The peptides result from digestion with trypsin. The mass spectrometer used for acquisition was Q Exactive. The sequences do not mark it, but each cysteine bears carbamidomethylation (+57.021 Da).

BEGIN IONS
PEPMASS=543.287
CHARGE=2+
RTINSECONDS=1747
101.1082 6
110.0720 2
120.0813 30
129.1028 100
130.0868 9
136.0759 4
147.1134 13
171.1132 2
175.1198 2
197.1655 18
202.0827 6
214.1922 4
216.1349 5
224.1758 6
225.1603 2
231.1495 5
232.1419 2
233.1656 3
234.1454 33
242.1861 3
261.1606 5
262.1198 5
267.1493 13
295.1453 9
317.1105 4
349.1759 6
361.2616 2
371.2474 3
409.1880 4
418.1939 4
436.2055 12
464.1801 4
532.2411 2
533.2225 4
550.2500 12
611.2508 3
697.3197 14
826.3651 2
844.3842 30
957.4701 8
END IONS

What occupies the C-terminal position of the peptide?
Lysine [K].

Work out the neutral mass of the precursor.
Computed: 1084.559 Da. Method: (m/z − 1.00728) × 2.

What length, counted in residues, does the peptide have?
Number of residues: 9.

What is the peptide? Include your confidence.
KIFFNSDSK
Probability: 99%
Next best: nothing close

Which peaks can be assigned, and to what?
* 101.1082 = a1
* 120.0813 = F immonium
* 129.1028 = y1-H2O
* 130.0868 = y1-NH3
* 147.1134 = y1
* 202.0827 = internal NS
* 214.1922 = a2
* 216.1349 = y2-H2O
* 224.1758 = b2-H2O
* 225.1603 = b2-NH3
* 233.1656 = internal IF-CO
* 234.1454 = y2
* 242.1861 = b2
* 261.1606 = internal IF
* 262.1198 = internal FN
* 267.1493 = internal FF-CO
* 295.1453 = internal FF
* 317.1105 = internal NSD
* 349.1759 = y3
* 361.2616 = a3
* 371.2474 = b3-H2O
* 409.1880 = internal FFN
* 418.1939 = y4-H2O
* 436.2055 = y4
* 464.1801 = internal FNSD
* 532.2411 = y5-H2O
* 533.2225 = y5-NH3
* 550.2500 = y5
* 697.3197 = y6
* 826.3651 = y7-H2O
* 844.3842 = y7
* 957.4701 = y8

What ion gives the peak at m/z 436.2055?
m/z 436.2055 is y4: the last 4 residues (SDSK), charge 1+.

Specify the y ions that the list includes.
y1, y2, y3, y4, y5, y6, y7 and y8.

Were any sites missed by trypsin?
It contains 1, located after K1.